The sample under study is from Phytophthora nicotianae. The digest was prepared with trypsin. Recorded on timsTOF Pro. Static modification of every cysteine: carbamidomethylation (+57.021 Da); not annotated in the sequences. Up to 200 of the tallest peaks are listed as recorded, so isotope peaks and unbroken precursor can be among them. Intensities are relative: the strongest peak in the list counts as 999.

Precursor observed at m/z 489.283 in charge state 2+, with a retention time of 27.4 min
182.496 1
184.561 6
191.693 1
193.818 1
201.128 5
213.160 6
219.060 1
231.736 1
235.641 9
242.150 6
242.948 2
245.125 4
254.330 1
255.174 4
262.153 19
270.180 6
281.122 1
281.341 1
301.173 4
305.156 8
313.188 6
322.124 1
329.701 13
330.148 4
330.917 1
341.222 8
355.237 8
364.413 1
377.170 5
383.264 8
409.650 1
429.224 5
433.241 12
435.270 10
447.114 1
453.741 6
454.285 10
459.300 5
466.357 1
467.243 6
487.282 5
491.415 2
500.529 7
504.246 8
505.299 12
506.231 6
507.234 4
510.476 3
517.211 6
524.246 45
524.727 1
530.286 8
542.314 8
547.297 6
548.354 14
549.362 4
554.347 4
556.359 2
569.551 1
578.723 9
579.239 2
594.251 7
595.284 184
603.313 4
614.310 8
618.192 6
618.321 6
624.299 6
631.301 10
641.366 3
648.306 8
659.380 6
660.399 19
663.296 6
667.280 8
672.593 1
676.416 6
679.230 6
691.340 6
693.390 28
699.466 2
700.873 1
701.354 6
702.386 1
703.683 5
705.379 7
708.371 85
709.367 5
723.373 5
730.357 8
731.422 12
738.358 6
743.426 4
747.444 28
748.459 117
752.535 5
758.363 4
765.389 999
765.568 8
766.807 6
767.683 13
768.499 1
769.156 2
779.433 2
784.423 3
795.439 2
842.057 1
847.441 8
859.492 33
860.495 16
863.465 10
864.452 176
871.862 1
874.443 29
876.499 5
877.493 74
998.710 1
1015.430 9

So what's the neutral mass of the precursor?
It is 976.551 Da, since (m/z − 1.00728) × 2 gives that value.

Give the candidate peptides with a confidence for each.
1) LVGLAFDSR (prob. 0.90)

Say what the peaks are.
262.153 y2, 524.246 y4, 595.284 y5, 708.371 y6, 765.389 y7, 864.452 y8, 213.160 b2, 270.180 b3, 383.264 b4, 245.125 y2-NH3, 506.231 y4-H2O, 691.340 y6-NH3, 847.441 y8-NH3, 242.150 internal GLA, 507.234 y4-H2O isotope

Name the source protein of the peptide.
Uncharacterized protein (L916_15141, W2IDC4), residues 2673 to 2681 (not unique: other genes encoding it, 4).

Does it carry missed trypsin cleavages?
No missed cleavages.

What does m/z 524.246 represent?
m/z 524.246 = y4; the last 4 residues (FDSR), charge 1+.

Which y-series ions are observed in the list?
y2, y4, y5, y6, y7 and y8.